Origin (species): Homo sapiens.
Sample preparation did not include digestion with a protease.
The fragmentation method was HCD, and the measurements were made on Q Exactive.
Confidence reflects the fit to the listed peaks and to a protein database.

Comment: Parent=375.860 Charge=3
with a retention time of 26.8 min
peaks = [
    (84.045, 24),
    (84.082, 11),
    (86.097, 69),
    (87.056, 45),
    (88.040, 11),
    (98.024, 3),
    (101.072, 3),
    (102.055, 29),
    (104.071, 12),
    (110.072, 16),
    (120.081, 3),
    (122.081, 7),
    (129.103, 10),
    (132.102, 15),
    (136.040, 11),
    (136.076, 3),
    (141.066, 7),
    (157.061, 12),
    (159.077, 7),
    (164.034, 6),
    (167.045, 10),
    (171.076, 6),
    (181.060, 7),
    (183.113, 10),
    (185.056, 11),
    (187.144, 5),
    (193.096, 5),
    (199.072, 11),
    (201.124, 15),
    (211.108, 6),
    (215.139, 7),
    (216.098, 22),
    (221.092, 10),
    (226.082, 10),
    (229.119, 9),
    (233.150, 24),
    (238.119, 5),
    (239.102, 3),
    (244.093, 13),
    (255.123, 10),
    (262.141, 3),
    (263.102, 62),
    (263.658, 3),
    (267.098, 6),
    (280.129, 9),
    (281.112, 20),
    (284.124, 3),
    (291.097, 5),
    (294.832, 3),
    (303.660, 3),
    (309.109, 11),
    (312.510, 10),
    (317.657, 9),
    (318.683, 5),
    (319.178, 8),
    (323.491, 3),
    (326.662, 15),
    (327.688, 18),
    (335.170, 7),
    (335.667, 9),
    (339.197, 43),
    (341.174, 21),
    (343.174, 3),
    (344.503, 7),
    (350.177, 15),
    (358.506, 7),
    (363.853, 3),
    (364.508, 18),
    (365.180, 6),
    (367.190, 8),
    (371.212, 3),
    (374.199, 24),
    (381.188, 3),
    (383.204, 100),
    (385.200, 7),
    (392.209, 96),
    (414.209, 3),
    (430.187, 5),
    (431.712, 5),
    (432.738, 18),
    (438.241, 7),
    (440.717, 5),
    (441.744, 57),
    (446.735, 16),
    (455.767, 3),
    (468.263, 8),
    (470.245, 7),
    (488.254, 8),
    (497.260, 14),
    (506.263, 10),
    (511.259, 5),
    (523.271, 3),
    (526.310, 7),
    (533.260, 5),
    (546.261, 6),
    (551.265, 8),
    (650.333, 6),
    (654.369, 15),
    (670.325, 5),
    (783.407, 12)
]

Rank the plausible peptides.
NEVEQRHTL, secure, 99%

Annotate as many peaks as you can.
| m/z | ion |
|---|---|
| 383.204 | y6-H2O++ |
| 392.209 | y6++ |
| 86.097 | Imm-L/I |
| 441.744 | y7++ |
| 87.056 | a1+ |
| 102.055 | Imm-E |
| 84.045 | Imm-E-H2O |
| 233.150 | y2+ |
| 216.098 | a2+ |
| 327.688 | y5++ |
| 432.738 | y7-H2O++ |
| 110.072 | Imm-H |
| 201.124 | int EV-CO |
| 654.369 | y5+ |
| 132.102 | y1+ |
| 497.260 | y8-H2O++ |
| 244.093 | b2+ |
| 783.407 | y6+ |
| 506.263 | y8++ |
| 226.082 | b2-H2O+ |
| 229.119 | int EV |
| 551.265 | int EQRH |
| 319.178 | y5-NH3++ |
| 526.310 | y4+ |
| 215.139 | y2-H2O+ |
| 211.108 | int EV-H2O |
| 318.683 | y5-H2O++ |
| 263.658 | y4++ |
| 414.209 | int EQR |
| 294.832 | y7+++ |
| 523.271 | int QRHT |
| 101.072 | Imm-Q |